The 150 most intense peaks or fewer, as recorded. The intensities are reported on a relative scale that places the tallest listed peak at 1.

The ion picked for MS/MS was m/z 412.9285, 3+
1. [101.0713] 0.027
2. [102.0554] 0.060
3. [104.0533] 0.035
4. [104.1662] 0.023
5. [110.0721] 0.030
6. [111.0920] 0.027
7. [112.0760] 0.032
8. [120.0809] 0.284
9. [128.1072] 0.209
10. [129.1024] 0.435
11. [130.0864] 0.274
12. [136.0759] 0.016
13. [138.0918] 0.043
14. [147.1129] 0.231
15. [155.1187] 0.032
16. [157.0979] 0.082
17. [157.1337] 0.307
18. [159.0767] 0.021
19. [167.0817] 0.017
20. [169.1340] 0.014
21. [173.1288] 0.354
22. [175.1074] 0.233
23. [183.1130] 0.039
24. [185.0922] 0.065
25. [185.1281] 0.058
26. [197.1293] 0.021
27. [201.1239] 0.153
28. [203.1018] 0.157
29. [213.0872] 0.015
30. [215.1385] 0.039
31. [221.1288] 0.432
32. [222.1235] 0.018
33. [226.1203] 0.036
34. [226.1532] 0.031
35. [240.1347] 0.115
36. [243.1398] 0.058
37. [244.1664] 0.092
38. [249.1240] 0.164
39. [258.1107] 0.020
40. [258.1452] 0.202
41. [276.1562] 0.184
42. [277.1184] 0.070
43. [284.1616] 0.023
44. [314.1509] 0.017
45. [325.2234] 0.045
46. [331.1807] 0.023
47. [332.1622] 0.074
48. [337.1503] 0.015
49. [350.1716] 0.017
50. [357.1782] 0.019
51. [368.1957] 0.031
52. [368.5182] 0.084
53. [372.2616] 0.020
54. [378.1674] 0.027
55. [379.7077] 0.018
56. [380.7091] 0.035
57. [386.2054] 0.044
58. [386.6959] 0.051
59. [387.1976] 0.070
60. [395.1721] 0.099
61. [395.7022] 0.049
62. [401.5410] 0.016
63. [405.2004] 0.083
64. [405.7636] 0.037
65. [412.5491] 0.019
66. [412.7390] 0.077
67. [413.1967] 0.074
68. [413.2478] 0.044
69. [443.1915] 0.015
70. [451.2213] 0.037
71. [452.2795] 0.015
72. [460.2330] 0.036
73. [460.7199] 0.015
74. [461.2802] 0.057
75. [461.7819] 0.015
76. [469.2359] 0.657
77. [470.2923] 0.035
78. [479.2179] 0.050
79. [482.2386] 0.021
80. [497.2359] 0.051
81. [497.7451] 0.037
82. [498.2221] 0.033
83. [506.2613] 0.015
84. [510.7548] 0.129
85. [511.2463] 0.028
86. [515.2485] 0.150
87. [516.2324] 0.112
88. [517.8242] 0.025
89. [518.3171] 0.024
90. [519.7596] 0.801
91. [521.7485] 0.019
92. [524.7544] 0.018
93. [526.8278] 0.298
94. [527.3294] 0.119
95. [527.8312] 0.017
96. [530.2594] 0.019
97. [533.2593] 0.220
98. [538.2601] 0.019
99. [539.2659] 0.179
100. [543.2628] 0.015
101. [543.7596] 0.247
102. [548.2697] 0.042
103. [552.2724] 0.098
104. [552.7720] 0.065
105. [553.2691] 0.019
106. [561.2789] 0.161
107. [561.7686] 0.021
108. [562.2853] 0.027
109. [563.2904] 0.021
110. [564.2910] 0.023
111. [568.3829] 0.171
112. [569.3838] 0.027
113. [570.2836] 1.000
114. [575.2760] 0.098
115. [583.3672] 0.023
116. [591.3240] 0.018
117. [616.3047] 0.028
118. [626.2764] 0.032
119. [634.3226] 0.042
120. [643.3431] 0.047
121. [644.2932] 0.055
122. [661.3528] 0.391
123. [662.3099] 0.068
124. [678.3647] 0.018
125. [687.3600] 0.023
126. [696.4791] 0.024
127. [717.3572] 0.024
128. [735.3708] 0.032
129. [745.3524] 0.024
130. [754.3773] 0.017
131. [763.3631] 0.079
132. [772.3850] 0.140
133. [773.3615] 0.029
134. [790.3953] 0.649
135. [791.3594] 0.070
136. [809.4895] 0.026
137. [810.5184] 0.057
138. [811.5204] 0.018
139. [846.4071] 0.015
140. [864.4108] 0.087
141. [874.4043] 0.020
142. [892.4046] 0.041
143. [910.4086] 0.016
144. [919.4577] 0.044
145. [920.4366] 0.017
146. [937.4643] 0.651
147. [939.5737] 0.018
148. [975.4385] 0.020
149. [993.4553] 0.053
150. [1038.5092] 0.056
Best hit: AILENKPVKPK [probable]
PTMs: none | Calculated monoisotopic mass: 1235.7602 Da | Mass error: +2.8 ppm | Explained intensity: 17% | Bonds covered: 9 of 10 | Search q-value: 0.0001 | From protein: ATP-grasp domain-containing protein (MMP0035, Q6M182) | Organism: Methanococcus maripaludis | Measured neutral mass: 1235.764 Da
Peak identities: 129.1024 y1-H2O, 157.1337 a2, 526.8278 y9^2, 130.0864 y1-NH3, 147.1129 y1, 568.3829 y5, 527.3294 y9^2 M+1, 244.1664 y2, 102.0554 Imm-E, 185.1281 b2, 810.5184 y7, 461.2802 y8-H2O^2, 405.7636 y7^2, 470.2923 y8^2, 226.1532 y2-H2O, 569.3838 y5 M+1, 517.8242 y9-H2O^2, 696.4791 y6, 518.3171 y9-NH3^2, 583.3672 y10^2, 372.2616 y3, 811.5204 y7 M+1, 939.5737 y8, 527.8312 y9^2 M+2, 461.7819 y8-H2O^2 M+1
Likely also present: VTTFEKQEEK (3+, m/z 413.55): 201.1239 b2, 276.1562 y2, 405.2004 y3, 533.2593 y4, 661.3528 y5, 790.3953 y6, 937.4643 y7, 1038.5092 y8

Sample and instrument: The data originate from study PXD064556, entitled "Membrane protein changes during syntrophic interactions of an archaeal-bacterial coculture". The study's record names Nitratidesulfovibrio vulgaris str. Hildenborough and Methanococcus maripaludis S2. Sample conditions: treatment: monoculture; material: whole cells; medium: CCMA medium, anaerobic, 37 °C; time: stationary phase. Digestion of the proteins employed trypsin. The instrument was Orbitrap Exploris 480, and the fragmentation method was HCD.